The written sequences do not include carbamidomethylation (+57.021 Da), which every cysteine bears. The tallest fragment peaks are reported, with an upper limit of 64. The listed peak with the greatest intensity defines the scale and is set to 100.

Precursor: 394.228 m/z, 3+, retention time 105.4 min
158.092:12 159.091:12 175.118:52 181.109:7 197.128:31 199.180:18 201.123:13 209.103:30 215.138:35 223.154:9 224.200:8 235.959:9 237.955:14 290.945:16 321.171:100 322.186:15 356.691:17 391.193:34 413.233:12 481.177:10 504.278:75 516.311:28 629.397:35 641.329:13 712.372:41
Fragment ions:
mz,ion
158.09,y1-17
175.12,y1
181.11,int. AH-28
201.12,int. LS
209.10,int. AH
215.14,a2
321.17,y5^2+
322.19,int. LAH
356.69,y6^2+
391.19,y3
413.23,y7^2+
504.28,y4
641.33,y5
712.37,y6
Interpretation: ELILAHLSER (99%)
Modifications: none | Monoisotopic mass: 1179.6612 Da | Protein match: Ribonuclease R (rnr, Q9HUM7) | Position in protein: 26-35 | Precursor neutral mass: 1179.662 Da

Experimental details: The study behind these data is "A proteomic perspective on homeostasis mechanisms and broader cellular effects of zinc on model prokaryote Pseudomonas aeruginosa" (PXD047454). Species sampled: Pseudomonas aeruginosa PAO1. Experimental condition: material: cells; medium: M9 minimal medium; time: 16 h (mid-log phase). Proteolysis was carried out with trypsin. Acquisition was done on Q Exactive.